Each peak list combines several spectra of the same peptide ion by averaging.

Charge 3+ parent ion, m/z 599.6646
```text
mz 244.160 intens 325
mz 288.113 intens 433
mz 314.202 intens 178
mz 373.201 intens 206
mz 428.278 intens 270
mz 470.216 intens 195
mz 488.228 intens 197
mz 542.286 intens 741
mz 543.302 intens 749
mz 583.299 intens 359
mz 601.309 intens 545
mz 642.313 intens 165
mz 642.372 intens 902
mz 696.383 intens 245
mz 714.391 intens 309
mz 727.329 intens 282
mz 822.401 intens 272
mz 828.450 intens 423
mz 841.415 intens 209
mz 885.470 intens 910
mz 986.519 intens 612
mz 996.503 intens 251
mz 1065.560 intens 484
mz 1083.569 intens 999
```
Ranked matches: {"SIITGELPTGWVDALPK": "99%"}
Chemical formula: C83H133N19O25 | Calculated mass: 1795.9720 Da | Explained intensity: 83% | Bonds covered: 10 of 16 | Organism: Zea mays
Peaks accounted for: 244.160: y2; 288.113: int. TGE; 314.202: b3; 428.278: y4; 542.286: y10^2+; 543.302: y5; 583.299: b6-H2O; 601.309: b6; 642.372: y6; 696.383: b7-H2O; 714.391: b7; 828.450: y7; 885.470: y8; 986.519: y9; 1065.560: y10-H2O; 1083.569: y10

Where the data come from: Species sampled: Zea mays. Precursor fragmentation: CID.